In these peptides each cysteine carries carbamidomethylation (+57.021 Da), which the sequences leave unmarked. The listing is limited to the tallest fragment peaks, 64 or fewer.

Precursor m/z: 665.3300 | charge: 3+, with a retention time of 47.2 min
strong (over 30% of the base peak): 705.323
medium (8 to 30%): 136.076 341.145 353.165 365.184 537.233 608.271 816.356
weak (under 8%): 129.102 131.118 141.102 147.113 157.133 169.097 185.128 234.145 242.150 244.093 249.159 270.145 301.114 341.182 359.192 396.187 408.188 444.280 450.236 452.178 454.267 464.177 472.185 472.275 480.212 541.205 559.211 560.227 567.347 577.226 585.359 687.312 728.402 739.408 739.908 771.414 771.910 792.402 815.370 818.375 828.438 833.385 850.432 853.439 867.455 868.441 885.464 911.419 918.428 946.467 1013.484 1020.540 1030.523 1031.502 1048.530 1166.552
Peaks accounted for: y1-H2O at 129.10; Y immonium at 136.08; internal-PA-CO at 141.10; y1 at 147.11; a2 at 157.13; internal-PA at 169.10; b2 at 185.13; y2 at 234.15; internal-LQ at 242.15; internal-NE at 244.09; internal-NEG at 301.11; internal-PAGD at 341.15; b4-H2O at 341.18; y7²⁺ at 353.17; b4 at 359.19; y3 at 365.18; y8-H2O²⁺ at 408.19; a5 at 444.28; b5-H2O at 454.27; internal-NEGY at 464.18; internal-PAGDM at 472.19; b5 at 472.28; y4 at 480.21; y5 at 537.23; b6-H2O at 567.35; b6 at 585.36; y6 at 608.27; y7-H2O at 687.31; y7 at 705.32; y8-H2O at 815.37; y8-NH3 at 816.36; b8 at 828.44; y8 at 833.39; b9-H2O at 867.46; b9-NH3 at 868.44; b9 at 885.46; y9 at 946.47; a10 at 1020.54; b10-H2O at 1030.52; b10-NH3 at 1031.50; b10 at 1048.53; y11 at 1166.55
Possible sequences:
1) IASSLLNEGYLQPAGDMSK (fairly confident, 90%)
Mods: none | Calculated monoisotopic mass: 1992.9826 Da | Explained intensity: 86% | Cleavages seen: 15 of 18 | Species: Homo sapiens

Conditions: The sample was sourced from Homo sapiens. Fragmentation was carried out by HCD.